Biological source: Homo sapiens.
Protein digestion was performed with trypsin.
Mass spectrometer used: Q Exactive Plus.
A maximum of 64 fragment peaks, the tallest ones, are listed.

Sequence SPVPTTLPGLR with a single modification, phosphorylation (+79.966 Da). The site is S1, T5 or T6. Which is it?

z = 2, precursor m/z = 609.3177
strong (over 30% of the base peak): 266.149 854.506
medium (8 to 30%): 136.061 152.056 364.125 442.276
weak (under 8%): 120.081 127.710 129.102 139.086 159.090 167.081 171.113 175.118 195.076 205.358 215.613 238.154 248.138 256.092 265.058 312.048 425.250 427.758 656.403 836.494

It is S1, and not T5, that fits b3 at 364.125, y8++ at 427.758 and y8 at 854.506. Checked against b3 at 364.125, y6 at 656.403 and y8 at 854.506: S1 fits, no fit for T6. Localized to S1: S(ph)PVPTTLPGLR.

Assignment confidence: confident, 99%
Fragment assignments: b2-H3PO4 at 167.081 | int(GL) at 171.113 | y1 at 175.118 | b2 at 265.058 | b3-H3PO4 at 266.149 | b3 at 364.125 | y4-NH3 at 425.250 | y8++ at 427.758 | y4 at 442.276 | y6 at 656.403 | y8-H2O at 836.494 | y8 at 854.506